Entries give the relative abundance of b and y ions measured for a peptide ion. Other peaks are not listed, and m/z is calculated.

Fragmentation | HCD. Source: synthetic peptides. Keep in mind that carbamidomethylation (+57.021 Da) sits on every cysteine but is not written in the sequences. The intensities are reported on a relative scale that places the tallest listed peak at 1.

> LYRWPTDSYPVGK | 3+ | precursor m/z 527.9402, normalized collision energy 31
{147.113, 0.08} y1
{200.631, 0.10} y4++
{204.134, 0.39} y2
{277.155, 0.06} b2
{282.163, 0.02} y5++
{303.203, 0.07} y3
{310.171, 0.06} b4++
{358.698, 0.13} b5++
{400.255, 1.00} y4
{409.221, 0.08} b6++
{433.256, 0.15} b3
{466.735, 0.04} b7++
{482.243, 0.06} y9++
{510.251, 0.07} b8++
{563.319, 0.16} y5
{591.783, 0.02} b9++
{619.335, 0.21} b4
{650.351, 0.28} y6
{653.333, 0.41} y11++
{734.865, 0.74} y12++
{765.378, 0.43} y7
{817.436, 0.05} b6
{866.425, 0.15} y8
{932.462, 0.10} b7
{963.478, 0.05} y9
{1019.495, 0.15} b8
{1149.557, 0.01} y10
{1182.558, 0.05} b9

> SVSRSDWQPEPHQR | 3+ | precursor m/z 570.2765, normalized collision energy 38
{175.119, 0.12} y1
{187.108, 0.10} b2
{220.622, 0.03} y3++
{269.148, 0.15} y4++
{303.178, 0.08} y2
{316.654, 0.01} b6++
{382.196, 0.04} y6++
{409.693, 0.04} b7++
{430.241, 0.03} b4
{440.236, 0.10} y3
{473.723, 0.02} b8++
{517.273, 0.01} b5
{537.289, 1.00} y4
{632.300, 0.68} b6
{666.332, 0.08} y5
{718.345, 0.01} y11++
{761.861, 0.05} y12++
{763.385, 0.71} y6
{818.379, 0.28} b7
{891.443, 0.01} y7
{946.438, 0.22} b8
{1043.490, 0.01} b9
{1172.533, 0.03} b10

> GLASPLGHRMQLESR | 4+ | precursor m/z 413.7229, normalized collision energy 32
{171.113, 0.10} b2
{175.119, 0.05} y1
{242.150, 0.01} b3
{262.151, 0.20} y2
{371.858, 0.02} y9+++
{391.194, 0.03} y3
{409.552, 0.03} y10+++
{426.235, 0.01} b5
{441.903, 0.41} y11+++
{460.243, 0.05} y7++
{470.914, 0.07} y12+++
{504.278, 0.03} y4
{510.774, 0.01} b10++
{528.772, 0.14} y8++
{532.288, 0.01} y14+++
{557.283, 1.00} y9++
{613.825, 0.73} y10++
{632.336, 0.01} y5
{662.351, 0.55} y11++
{705.867, 0.04} y12++
{763.377, 0.04} y6